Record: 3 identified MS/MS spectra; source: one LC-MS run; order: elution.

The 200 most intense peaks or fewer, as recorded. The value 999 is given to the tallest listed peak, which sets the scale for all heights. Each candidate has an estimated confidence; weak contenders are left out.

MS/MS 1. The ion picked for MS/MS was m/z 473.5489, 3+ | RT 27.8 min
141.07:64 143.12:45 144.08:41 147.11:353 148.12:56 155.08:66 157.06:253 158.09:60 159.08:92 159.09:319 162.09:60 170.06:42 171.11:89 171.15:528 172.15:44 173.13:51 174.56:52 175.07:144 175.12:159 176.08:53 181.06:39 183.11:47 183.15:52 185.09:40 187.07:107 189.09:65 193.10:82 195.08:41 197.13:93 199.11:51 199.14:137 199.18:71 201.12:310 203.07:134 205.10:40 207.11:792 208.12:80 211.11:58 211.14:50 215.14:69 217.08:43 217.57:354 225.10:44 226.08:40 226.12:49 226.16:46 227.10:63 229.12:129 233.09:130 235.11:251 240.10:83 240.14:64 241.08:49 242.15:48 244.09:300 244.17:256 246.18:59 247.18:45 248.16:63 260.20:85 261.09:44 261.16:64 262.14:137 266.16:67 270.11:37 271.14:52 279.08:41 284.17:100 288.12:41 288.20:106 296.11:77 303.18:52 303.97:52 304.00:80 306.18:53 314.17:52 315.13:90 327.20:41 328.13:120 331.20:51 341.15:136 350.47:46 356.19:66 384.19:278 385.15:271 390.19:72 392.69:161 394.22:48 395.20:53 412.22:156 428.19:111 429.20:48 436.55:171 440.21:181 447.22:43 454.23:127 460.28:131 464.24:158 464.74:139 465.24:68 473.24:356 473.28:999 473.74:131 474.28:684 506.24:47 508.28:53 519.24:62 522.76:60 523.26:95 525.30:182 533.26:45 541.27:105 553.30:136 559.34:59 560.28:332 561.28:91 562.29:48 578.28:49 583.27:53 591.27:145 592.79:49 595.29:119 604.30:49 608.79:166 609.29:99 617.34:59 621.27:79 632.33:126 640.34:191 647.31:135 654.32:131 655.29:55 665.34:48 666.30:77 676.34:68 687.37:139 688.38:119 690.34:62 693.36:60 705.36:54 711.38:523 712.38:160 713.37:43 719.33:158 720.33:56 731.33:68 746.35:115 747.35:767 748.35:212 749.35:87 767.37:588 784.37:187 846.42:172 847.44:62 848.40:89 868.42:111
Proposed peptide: SDGDFLHNTNGNK (strong, 90%)
Modified residues: none; Order not fixed by the main ion series: G3-D4, F5-L6, T9-G11
Identified fragments: [(147.11, "y1"), (784.37, "y7"), (608.79, "y11²⁺"), (392.69, "y7²⁺"), (175.07, "a2"), (647.31, "y6"), (203.07, "b2"), (609.29, "y11²⁺ 13C"), (666.30, "y12²⁺"), (261.16, "y2"), (522.76, "y9²⁺"), (148.12, "y1 13C"), (533.26, "y5")]
Likely interfering peptide: LPENVTPEEQHK, charge 3, m/z 474.24; its peaks: b2 211.14, y2 284.17, b4 454.23, y4 541.27, b5 553.30, y6 767.37, y7 868.42

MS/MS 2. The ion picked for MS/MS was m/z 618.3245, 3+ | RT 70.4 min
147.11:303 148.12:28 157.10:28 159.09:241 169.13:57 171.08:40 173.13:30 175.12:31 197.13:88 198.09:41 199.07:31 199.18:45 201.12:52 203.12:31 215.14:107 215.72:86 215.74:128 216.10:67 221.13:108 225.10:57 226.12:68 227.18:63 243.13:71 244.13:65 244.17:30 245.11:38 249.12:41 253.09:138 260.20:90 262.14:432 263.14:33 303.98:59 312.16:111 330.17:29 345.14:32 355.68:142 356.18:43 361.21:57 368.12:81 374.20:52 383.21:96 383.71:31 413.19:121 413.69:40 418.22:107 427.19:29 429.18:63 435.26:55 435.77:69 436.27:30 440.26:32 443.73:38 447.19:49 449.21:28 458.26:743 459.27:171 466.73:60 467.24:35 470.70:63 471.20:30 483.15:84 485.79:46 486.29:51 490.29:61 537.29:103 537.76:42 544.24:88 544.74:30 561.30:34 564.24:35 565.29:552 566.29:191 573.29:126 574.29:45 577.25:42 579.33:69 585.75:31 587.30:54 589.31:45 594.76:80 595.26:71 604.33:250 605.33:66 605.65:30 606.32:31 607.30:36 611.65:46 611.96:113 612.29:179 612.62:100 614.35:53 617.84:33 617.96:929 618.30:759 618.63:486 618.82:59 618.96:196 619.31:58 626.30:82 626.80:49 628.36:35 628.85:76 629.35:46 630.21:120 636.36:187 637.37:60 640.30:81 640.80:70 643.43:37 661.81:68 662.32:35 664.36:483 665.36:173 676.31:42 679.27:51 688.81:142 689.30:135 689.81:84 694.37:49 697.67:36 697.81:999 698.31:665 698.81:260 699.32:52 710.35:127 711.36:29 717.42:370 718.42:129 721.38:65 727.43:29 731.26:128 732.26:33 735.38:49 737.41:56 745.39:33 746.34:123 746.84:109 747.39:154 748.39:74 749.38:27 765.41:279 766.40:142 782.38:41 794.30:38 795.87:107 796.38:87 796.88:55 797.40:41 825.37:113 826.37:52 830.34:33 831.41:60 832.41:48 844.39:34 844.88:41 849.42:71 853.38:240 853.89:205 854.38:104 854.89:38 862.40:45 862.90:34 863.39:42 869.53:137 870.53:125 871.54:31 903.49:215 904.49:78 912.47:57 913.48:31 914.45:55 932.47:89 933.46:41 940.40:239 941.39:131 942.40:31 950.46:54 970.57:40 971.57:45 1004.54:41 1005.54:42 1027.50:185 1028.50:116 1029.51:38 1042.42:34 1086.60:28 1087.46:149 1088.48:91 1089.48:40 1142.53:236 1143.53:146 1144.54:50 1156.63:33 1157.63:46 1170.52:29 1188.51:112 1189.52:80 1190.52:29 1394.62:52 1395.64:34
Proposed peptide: ELLHNQNTWLNTELK (very strong, 99%)
Modified residues: none; Order not fixed by the main ion series: E1-L2, H4-Q6, T12-E13
Identified fragments: [(717.42, "y6"), (147.11, "y1"), (604.33, "y5"), (159.09, "imm. W"), (903.49, "y7"), (718.42, "y6 13C"), (215.14, "a2"), (260.20, "y2"), (932.47, "b8-H2O"), (904.49, "y7 13C"), (849.42, "b7"), (243.13, "b2"), (605.33, "y5 13C"), (490.29, "y4"), (831.41, "b7-H2O"), (466.73, "b8-H2O²⁺"), (587.30, "y5-NH3"), (735.38, "b6"), (832.41, "b7-H2O 13C"), (589.31, "b5-H2O"), (1005.54, "y8 13C"), (933.46, "b8-H2O 13C"), (1004.54, "y8"), (467.24, "b8-H2O²⁺ 13C"), (148.12, "y1 13C"), (749.38, "y12²⁺")]
Likely interfering peptide: QSFTMVADTPENLRLK, charge 3, m/z 617.32; its peaks: b2 216.10, y5 643.43, y7 869.53, y8 970.57, y10 1156.63

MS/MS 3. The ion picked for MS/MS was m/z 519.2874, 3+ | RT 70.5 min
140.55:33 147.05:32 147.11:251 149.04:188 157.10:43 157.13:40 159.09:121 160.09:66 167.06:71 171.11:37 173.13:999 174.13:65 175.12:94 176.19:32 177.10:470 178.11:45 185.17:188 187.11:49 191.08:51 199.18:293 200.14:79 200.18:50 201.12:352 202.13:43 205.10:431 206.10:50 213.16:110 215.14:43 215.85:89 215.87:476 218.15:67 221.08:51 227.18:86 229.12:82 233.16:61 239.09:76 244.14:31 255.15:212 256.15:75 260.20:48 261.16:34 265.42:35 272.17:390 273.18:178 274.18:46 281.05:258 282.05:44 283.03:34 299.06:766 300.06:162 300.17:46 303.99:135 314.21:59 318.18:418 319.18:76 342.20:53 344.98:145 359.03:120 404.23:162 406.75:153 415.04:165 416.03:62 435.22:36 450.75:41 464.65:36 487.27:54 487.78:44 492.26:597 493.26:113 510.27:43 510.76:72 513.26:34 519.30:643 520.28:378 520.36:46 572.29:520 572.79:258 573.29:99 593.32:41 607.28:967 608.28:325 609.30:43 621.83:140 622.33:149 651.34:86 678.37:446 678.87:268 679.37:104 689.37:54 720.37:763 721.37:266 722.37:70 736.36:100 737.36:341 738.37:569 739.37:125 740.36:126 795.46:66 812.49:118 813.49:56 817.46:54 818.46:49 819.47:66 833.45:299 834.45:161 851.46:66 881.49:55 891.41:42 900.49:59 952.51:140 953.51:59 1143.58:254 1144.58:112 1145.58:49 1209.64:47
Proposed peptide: TVLVPERELDWAK (very strong, 99%)
Modified residues: none; Order not fixed by the main ion series: T1-V2, P5-R7, E8-D10
Identified fragments: [(173.13, "a2"), (572.29, "y9²⁺"), (678.37, "y11²⁺"), (201.12, "b2"), (678.87, "y11²⁺ 13C"), (572.79, "y9²⁺ 13C"), (1143.58, "y9"), (147.11, "y1"), (404.23, "y3"), (622.33, "y10²⁺ 13C"), (621.83, "y10²⁺"), (740.36, "internal PERELD"), (159.09, "imm. W"), (1144.58, "y9 13C"), (679.37, "y11²⁺ 13C2"), (573.29, "y9²⁺ 13C2"), (200.14, "y2-H2O"), (218.15, "y2"), (795.46, "b7"), (174.13, "a2 13C"), (314.21, "b3"), (1145.58, "y9 13C2"), (202.13, "b2 13C")]
Likely interfering peptide: GFLIDGYPR, charge 2, m/z 519.27; its peaks: y1 175.12, b2 205.10, b3 318.18, y4 492.26, y5 607.28, y6 720.37, y7 833.45

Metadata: Species of origin: Bos taurus. Recorded for this sample: material: testes parenchyma. enzyme=trypsin. The mass spectrometer used was Q Exactive, with HCD as the fragmentation method.